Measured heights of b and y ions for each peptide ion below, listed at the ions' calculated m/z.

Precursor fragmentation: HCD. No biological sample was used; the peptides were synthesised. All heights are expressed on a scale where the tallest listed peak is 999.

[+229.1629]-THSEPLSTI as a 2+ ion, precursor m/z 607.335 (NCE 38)
391.206,999 = b5^2+
684.351,719 = b4
342.679,350 = b4^2+
468.277,260 = b2
233.150,170 = y2
555.309,160 = b3
447.748,130 = b6^2+
894.488,100 = b6
331.218,80 = b1
781.404,60 = b5
132.102,50 = y1
530.318,50 = y5
491.264,40 = b7^2+
320.182,30 = y3
981.520,20 = b7

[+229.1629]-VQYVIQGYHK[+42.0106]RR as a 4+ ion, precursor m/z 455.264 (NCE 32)
550.310,999 = y8^2+
493.768,420 = y7^2+
620.361,420 = b3
457.297,410 = b2
599.844,170 = y9^2+
429.738,160 = y6^2+
719.429,100 = b4
329.239,70 = b1
175.119,50 = y1
681.375,50 = y10^2+
401.228,10 = y5^2+

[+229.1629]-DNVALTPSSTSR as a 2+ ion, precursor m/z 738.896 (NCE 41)
629.346,999 = b4
459.240,689 = b2
558.308,619 = b3
345.197,609 = b1
742.430,549 = b5
175.119,420 = y1
634.315,330 = y6
1132.596,300 = y11
919.484,290 = y9
843.477,280 = b6
460.246,140 = y9^2+
735.363,140 = y7
848.447,130 = y8
262.151,110 = y2
1018.553,90 = y10
450.231,70 = y4
363.199,60 = y3
537.263,40 = y5
1114.594,40 = b9
1027.562,20 = b8

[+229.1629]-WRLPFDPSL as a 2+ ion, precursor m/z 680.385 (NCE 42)
522.795,999 = b6^2+
316.187,100 = y3
465.282,70 = b5^2+
219.134,60 = y2
572.351,60 = b2
416.250,50 = b1
1044.583,50 = b6
391.747,40 = b4^2+
571.321,20 = b7^2+
929.556,20 = b5
132.102,10 = y1
431.214,10 = y4
685.435,10 = b3

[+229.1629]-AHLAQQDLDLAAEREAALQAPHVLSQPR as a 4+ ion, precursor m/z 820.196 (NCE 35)
933.526,999 = y8
699.415,888 = y6
600.346,777 = y5
497.269,555 = b7^2+
467.267,500 = y8^2+
1137.606,500 = b19^2+
438.266,444 = b2
611.325,444 = b9^2+
622.387,444 = b4
836.474,444 = y7
418.741,389 = y7^2+
487.262,333 = y4
551.350,333 = b3
1017.034,333 = b17^2+
1073.576,333 = b18^2+
993.531,278 = b7
1004.564,278 = y9
1173.124,278 = b20^2+
175.119,222 = y1
301.207,222 = b1
375.727,222 = b5^2+
272.172,166 = y2
276.179,166 = b3^2+
678.359,166 = b17^3+
686.380,166 = y19^3+
750.446,166 = b5
972.524,166 = y18^2+
1029.066,166 = y19^2+
1086.580,166 = y20^2+
1132.622,166 = y10
1200.635,166 = y22^2+
1221.642,166 = b9
311.697,111 = b4^2+
439.756,111 = b6^2+
654.680,111 = b16^3+
667.867,111 = b10^2+
703.385,111 = b11^2+
814.769,111 = b21^3+
860.456,111 = b22^3+
881.476,111 = b14^2+
945.997,111 = b15^2+
981.516,111 = b16^2+
1143.122,111 = y21^2+
553.811,55 = b8^2+
762.417,55 = y21^3+
893.479,55 = b23^3+
937.006,55 = y17^2+
1364.212,55 = y25^2+